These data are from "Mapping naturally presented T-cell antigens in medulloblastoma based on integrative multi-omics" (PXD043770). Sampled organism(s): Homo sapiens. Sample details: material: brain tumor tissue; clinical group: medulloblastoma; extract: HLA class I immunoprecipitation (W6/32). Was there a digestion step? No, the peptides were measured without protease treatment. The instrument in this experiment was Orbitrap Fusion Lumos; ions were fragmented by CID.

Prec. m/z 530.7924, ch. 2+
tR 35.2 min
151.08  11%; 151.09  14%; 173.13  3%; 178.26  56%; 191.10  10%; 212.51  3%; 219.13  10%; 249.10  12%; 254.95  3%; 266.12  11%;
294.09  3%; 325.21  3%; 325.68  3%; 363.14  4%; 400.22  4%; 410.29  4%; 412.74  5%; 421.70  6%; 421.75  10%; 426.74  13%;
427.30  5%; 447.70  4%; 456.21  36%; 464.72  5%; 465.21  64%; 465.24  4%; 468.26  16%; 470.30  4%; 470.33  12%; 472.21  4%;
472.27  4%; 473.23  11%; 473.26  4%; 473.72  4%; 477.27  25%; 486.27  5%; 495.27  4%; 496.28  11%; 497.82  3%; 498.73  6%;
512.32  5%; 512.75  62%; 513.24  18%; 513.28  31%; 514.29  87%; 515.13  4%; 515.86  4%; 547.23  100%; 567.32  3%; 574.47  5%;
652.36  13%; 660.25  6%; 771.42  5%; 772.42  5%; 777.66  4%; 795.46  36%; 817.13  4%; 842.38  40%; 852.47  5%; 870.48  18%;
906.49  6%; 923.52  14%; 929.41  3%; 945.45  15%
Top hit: HQYKLTVTA, 0.99
Modifications: none
Intensity explained: 19%
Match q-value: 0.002
Protein match: Calsyntenin-1 (CLSTN1, O94985)
Protein's organism: Homo sapiens
Precursor neutral mass: 1059.570 Da
Annotated peaks:
151.08  11% = ?; 151.09  14% = ?; 173.13  3% = ?; 178.26  56% = ?; 191.10  10% = y2; 212.51  3% = ?; 219.13  10% = ?; 249.10  12% = b2-NH3; 254.95  3% = ?; 266.12  11% = b2;
294.09  3% = ?; 325.21  3% = ?; 325.68  3% = ?; 363.14  4% = ?; 400.22  4% = ?; 410.29  4% = ?; 412.74  5% = ?; 421.70  6% = ?; 421.75  10% = ?; 426.74  13% = b7-H2O 2+;
427.30  5% = ?; 447.70  4% = ?; 456.21  36% = ?; 464.72  5% = ?; 465.21  64% = ?; 465.24  4% = ?; 468.26  16% = ?; 470.30  4% = ?; 470.33  12% = ?; 472.21  4% = ?;
472.27  4% = ?; 473.23  11% = ?; 473.26  4% = ?; 473.72  4% = ?; 477.27  25% = b8-H2O 2+; 486.27  5% = b8 2+; 495.27  4% = ?; 496.28  11% = ?; 497.82  3% = ?; 498.73  6% = ?;
512.32  5% = ?; 512.75  62% = ?; 513.24  18% = ?; 513.28  31% = ?; 514.29  87% = ?; 515.13  4% = ?; 515.86  4% = ?; 547.23  100% = ?; 567.32  3% = ?; 574.47  5% = ?;
652.36  13% = b5-H2O; 660.25  6% = ?; 771.42  5% = b6; 772.42  5% = ?; 777.66  4% = ?; 795.46  36% = y7; 817.13  4% = ?; 842.38  40% = ?; 852.47  5% = b7-H2O; 870.48  18% = b7;
906.49  6% = y8-NH3; 923.52  14% = y8; 929.41  3% = ?; 945.45  15% = ?